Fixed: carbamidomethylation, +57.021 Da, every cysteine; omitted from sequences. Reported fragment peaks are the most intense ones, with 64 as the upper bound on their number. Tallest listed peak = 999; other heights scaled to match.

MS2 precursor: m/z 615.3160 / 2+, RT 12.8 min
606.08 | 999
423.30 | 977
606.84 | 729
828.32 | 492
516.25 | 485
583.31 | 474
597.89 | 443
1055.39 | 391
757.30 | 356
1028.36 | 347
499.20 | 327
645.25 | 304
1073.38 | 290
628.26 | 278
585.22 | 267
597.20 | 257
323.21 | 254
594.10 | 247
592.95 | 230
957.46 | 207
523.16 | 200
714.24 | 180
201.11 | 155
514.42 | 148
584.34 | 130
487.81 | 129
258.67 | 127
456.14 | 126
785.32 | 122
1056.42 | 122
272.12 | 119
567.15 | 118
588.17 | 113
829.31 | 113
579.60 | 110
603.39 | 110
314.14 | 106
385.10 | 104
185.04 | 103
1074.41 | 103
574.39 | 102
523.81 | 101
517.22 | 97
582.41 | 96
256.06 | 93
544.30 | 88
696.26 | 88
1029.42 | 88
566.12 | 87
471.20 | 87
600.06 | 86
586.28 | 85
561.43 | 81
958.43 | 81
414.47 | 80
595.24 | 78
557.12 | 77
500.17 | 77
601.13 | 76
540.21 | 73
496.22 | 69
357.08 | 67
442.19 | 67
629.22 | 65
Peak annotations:
m/z 516.25: y4
m/z 645.25: y5 +E
m/z 323.21: y5++
m/z 423.30: y7++ +AE
m/z 487.81: y8++ +E
m/z 523.16: y9++ +A
m/z 185.04: b2 +AL
m/z 256.06: b3 +A
m/z 385.10: b4 +E
m/z 456.14: b5 +A
m/z 585.22: b6 +E
m/z 714.24: b7 +E
m/z 1055.39: b10 +GQR
m/z 442.19: y3-NH3
m/z 499.20: y4-NH3
m/z 628.26: y5-NH3
m/z 757.30: y6-NH3
m/z 828.32: y7-NH3
m/z 1028.36: y9-NH3
m/z 567.15: b6-H2O
m/z 696.26: b7-H2O
m/z 357.08: a4
m/z 557.12: a6
m/z 314.14: y2-NH3 or y5-H2O++
m/z 606.08: precursor-H2O++
m/z 500.17: y4-NH3 13C
m/z 517.22: y4 13C
m/z 586.28: b6 13C
m/z 629.22: y5-NH3 13C
m/z 829.31: y7-NH3 13C
m/z 1029.42: y9-NH3 13C
m/z 1056.42: b10 13C
Peptide call: ALAEAEEGQRR
Confidence: 0.99
Other candidates: -
Molecular formula: C49H84N18O19
Mass error: +1.2 ppm
Bond coverage: 7 of 10
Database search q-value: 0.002
Neutral mass: 1228.617 Da
Residues whose order the peaks leave open: A1-L2, G8-R10

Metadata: Experimental condition: run type: standard; material: synthetic tryptic peptide pool. Setup: Orbitrap Fusion ETD, CID. Fragment tolerance: 0.5 m/z. These are synthetic peptides, not a digest.